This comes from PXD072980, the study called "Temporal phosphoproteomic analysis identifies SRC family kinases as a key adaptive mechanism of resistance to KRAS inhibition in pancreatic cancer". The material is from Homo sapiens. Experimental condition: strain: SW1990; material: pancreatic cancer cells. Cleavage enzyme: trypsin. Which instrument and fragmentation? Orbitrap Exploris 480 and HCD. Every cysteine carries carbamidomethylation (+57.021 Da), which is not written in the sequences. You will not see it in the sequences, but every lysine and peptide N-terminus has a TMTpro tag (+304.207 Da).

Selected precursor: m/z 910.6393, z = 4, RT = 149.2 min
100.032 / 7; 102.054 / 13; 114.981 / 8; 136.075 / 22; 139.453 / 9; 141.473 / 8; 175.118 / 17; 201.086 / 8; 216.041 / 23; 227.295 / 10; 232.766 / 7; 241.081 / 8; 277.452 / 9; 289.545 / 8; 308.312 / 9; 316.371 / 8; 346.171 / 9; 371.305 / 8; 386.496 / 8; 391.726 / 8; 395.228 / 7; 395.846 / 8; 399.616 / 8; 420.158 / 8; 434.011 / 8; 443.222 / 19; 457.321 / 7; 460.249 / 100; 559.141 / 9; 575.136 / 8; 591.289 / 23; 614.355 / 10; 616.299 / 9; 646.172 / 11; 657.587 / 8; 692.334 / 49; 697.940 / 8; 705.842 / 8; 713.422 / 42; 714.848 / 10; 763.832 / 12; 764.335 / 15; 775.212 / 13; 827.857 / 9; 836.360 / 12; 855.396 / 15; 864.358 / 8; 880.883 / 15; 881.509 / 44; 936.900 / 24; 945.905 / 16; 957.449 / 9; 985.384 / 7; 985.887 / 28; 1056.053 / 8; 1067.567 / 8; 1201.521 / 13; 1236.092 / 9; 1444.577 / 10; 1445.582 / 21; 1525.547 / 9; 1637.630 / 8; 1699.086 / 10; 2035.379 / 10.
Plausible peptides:
1) THAVS(ph)VSETDDY(ph)AEIIDEEDTYTMPSTR (prob. 0.75)
2) THAVSVS(ph)ETDDY(ph)AEIIDEEDTYTMPSTR (prob. 0.05)
3) THAVSVSET(ph)DDY(ph)AEIIDEEDTYTMPSTR (prob. 0.05)
Localization is not certain.
Protein: Focal adhesion kinase 1 (PTK2, Q05397) | Protein positions: 386-413 | Organism: Homo sapiens | Observed mass: 3638.528 Da
Interpreted peaks (first sequence): 102.054 = imm(E), 136.075 = imm(Y), 175.118 = y1, 201.086 = internal AE, 216.041 = imm(Y(ph)), 346.171 = y3-NH3, 391.726 = b5-H3PO4^2, 443.222 = y4-NH3, 460.249 = y4, 559.141 = internal DY(ph)AE, 575.136 = internal TDDY(ph), 591.289 = y5, 614.355 = b3, 692.334 = y6, 713.422 = b4, 714.848 = b11-H3PO4^2, 763.832 = b11^2, 764.335 = b11^2 M+1, 836.360 = b12-H3PO4^2, 855.396 = y7, 881.509 = b6-H3PO4, 985.384 = b14^2, 1444.577 = y12